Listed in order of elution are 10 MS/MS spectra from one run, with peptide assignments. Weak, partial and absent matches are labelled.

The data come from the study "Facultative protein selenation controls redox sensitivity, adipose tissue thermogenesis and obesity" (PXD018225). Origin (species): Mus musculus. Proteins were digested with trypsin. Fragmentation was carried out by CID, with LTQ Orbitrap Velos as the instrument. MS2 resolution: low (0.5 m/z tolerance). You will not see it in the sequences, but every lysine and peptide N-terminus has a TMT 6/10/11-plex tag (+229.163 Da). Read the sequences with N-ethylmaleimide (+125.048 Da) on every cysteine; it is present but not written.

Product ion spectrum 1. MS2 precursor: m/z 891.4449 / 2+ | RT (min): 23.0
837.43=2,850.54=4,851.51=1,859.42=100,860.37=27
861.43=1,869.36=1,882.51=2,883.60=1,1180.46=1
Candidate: TGTLTTNQM[Oxidation]SVCR - tentative
Measured neutral mass: 1780.875 Da
Peak assignments: 882.51 (prec-H2O²⁺)

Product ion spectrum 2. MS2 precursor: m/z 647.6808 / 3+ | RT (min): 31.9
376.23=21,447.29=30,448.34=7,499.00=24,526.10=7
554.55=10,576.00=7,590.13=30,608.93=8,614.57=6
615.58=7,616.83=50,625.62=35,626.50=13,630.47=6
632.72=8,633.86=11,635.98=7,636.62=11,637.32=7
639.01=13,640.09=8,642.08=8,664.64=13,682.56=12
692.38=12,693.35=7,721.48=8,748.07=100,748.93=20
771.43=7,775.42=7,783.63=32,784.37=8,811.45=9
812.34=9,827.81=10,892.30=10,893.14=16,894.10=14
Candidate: DTVTTGVM[Oxidation]GAANMAK - good
Modifications: oxidation on M8 | Chemical formula: C75[13C]8H143N19[15N]2O27S2 | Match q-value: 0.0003 | Measured neutral mass: 1940.021 Da
Peak assignments: 748.07 (b13²⁺), 625.62 (b11²⁺), 783.63 (b14²⁺), 447.29 (y2), 590.13 (b10²⁺), 376.23 (y1), 692.38 (y4), 682.56 (b12²⁺), 554.55 (b9²⁺), 693.35 (y4 iso1), 448.34 (y2 iso1)

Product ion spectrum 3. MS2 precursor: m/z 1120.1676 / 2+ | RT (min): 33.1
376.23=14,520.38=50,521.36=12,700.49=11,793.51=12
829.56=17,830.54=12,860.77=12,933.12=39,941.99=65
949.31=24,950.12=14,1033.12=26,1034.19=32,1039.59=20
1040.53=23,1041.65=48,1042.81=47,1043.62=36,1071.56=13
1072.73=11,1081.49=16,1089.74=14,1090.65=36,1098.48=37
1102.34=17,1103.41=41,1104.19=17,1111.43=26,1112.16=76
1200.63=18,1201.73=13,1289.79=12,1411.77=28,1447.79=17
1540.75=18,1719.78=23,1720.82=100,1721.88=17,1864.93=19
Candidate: LKENQEFVNFRK - good
Modifications: only the fixed ones | Chemical formula: C94[13C]12H170N23[15N]3O26 | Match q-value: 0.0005 | Measured neutral mass: 2238.321 Da
Peak assignments: 520.38 (y6²⁺), 1111.43 (prec-H2O²⁺), 949.31 (y11²⁺), 1039.59 (y6), 1200.63 (b6), 829.56 (b3), 376.23 (y1), 1071.56 (b5), 1201.73 (b6 iso1), 793.51 (y4), 1072.73 (b5 iso1), 700.49 (b2)

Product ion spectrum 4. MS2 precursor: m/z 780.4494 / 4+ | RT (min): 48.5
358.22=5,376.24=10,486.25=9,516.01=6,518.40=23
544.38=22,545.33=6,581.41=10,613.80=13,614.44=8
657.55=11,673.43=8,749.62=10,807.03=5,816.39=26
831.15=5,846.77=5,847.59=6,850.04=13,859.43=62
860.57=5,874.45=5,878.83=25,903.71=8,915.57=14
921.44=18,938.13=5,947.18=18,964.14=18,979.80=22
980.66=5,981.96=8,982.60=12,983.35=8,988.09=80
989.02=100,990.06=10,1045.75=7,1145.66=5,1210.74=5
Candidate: QQPYQMRPSLYALSPVKEPAK - firm
Modifications: only the fixed ones | Chemical formula: C134[13C]12H235N32[15N]3O37S | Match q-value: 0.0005 | Measured neutral mass: 3117.768 Da
Peak assignments: 859.43 (b18³⁺), 816.39 (b17³⁺), 878.83 (y19³⁺ or y12-H2O²⁺), 544.38 (y3), 979.80 (y14²⁺), 921.44 (y20³⁺), 947.18 (b14²⁺), 613.80 (y7²⁺), 657.55 (y8²⁺), 749.62 (y10²⁺), 376.24 (y1), 581.41 (b7²⁺), 486.25 (b2), 903.71 (b13²⁺), 673.43 (y4), 516.01 (y5²⁺), 545.33 (y3 iso1), 874.45 (b5), 846.77 (b12²⁺), 938.13 (b14-H2O²⁺), 831.15 (y11²⁺)

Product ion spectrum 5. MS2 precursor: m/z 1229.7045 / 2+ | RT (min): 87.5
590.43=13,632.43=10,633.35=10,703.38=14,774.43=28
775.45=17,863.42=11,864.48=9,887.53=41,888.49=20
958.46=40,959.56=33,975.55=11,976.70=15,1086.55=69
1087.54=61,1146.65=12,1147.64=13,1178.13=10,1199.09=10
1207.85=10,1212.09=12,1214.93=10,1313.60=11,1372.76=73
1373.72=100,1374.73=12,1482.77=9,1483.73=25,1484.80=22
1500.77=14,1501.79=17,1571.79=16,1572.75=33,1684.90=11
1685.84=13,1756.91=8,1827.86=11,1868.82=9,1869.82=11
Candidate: SVSEAALAQPEGLLGTDTLK - firm
Modifications: only the fixed ones | Chemical formula: C102[13C]8H186N24[15N]2O36 | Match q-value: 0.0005 | Measured neutral mass: 2457.394 Da
Peak assignments: 1372.76 (y11), 1086.55 (b9), 887.53 (b7), 958.46 (b8), 774.43 (b6), 1483.73 (y12-NH3), 1484.80 (y12-NH3 iso1), 888.49 (b7 iso1), 775.45 (b6 iso1), 1571.79 (y13), 976.70 (y7), 703.38 (b5), 1500.77 (y12), 590.43 (y3), 1685.84 (y14 iso1), 1146.65 (y9), 1869.82 (b17 iso1), 863.42 (y6), 1684.90 (y14), 632.43 (b4), 1482.77 (b13), 1868.82 (b17)

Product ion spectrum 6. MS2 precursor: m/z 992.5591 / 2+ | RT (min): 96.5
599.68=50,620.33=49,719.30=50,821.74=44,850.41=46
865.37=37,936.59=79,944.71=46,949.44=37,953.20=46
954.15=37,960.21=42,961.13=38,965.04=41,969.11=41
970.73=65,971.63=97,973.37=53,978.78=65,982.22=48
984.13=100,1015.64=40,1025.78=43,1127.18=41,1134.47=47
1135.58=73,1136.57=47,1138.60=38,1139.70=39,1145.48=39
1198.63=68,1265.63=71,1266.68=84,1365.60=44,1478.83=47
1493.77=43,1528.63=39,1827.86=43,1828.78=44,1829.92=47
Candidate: YVQVMGSGLLAEMK - tentative
Measured neutral mass: 1983.104 Da
Peak assignments: 1265.63 (y10), 719.30 (b4), 620.33 (b3), 1134.47 (y9), 850.41 (b5)

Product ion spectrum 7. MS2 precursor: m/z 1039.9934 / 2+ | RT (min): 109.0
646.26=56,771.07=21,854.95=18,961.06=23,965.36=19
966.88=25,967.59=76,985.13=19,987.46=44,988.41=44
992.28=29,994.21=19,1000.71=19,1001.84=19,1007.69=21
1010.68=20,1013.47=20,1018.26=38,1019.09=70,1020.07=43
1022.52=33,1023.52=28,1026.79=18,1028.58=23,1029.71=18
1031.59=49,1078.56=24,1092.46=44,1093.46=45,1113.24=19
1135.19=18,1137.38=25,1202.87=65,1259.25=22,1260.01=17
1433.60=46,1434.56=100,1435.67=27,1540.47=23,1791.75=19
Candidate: TWEPEDVCSFLENR - tentative
Measured neutral mass: 2077.972 Da
Peak assignments: 646.26 (b3), 1433.60 (y11), 987.46 (b6), 1092.46 (y8)

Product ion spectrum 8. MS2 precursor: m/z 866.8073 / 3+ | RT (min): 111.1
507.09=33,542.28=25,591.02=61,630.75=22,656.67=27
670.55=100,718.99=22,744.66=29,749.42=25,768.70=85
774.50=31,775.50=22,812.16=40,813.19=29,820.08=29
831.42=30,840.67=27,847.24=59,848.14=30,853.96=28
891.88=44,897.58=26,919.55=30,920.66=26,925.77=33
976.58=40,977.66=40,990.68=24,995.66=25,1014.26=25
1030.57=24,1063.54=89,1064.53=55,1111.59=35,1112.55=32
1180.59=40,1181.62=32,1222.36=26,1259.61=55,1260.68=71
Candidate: ARPEELSVCPVSGGLSNLLFR - firm
Modifications: only the fixed ones | Chemical formula: C112[13C]4H189N30[15N]O34S | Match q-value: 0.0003 | Measured neutral mass: 2597.400 Da
Peak assignments: 670.55 (b9²⁺), 1063.54 (y10), 768.70 (b11²⁺), 1064.53 (y10 iso1), 1259.61 (y12), 812.16 (b12²⁺), 976.58 (y9), 1111.59 (b8), 507.09 (b7²⁺), 925.77 (b15²⁺), 919.55 (y8), 744.66 (y13²⁺), 840.67 (b13²⁺), 897.58 (a6), 1014.26 (y18-H2O²⁺), 749.42 (y6), 718.99 (b10²⁺), 630.75 (y12²⁺)

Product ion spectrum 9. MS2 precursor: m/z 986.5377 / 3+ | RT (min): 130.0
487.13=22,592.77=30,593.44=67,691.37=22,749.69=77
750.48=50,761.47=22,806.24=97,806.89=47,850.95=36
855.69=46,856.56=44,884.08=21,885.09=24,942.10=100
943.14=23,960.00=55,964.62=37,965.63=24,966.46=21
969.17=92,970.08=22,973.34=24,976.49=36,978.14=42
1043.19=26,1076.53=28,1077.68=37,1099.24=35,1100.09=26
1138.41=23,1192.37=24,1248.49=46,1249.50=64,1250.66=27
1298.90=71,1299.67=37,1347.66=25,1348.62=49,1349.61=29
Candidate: MVNRLEPDITVIVGDLSDSEASVLR - good
Modifications: only the fixed ones | Chemical formula: C124[13C]4H218N33[15N]O43S | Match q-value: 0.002 | Measured neutral mass: 2956.591 Da
Peak assignments: 806.24 (b12²⁺), 749.69 (b11²⁺), 1249.50 (y23²⁺), 855.69 (b13²⁺), 1248.49 (y12), 1099.24 (b18²⁺), 592.77 (b8²⁺), 1076.53 (y10), 1347.66 (y13), 761.47 (y7), 487.13 (b6²⁺), 884.08 (b14²⁺)

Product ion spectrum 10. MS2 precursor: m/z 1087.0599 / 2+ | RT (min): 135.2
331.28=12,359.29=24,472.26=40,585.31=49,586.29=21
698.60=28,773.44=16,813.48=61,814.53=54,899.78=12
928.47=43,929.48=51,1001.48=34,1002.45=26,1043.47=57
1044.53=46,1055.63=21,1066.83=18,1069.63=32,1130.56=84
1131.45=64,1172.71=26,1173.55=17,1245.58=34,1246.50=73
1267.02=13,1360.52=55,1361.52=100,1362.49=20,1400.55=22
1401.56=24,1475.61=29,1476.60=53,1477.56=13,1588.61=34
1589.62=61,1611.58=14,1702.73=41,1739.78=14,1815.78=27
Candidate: EIILDDDECPLQIFR - firm
Modifications: only the fixed ones | Chemical formula: C94[13C]4H154N21[15N]O31S | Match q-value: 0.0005 | Measured neutral mass: 2172.105 Da
Peak assignments: 1130.56 (y8), 1131.45 (y8 iso1), 813.48 (b5), 1043.47 (b7), 1360.52 (y10), 585.31 (b3), 1044.53 (b7 iso1), 928.47 (b6), 472.26 (b2), 1588.61 (y12), 1001.48 (y7), 1245.58 (y9), 1475.61 (y11), 698.60 (b4), 1002.45 (y7 iso1), 1172.71 (b8), 1401.56 (b9 iso1), 359.29 (b1), 1400.55 (b9), 586.29 (b3 iso1), 1173.55 (b8 iso1), 773.44 (y6), 331.28 (a1)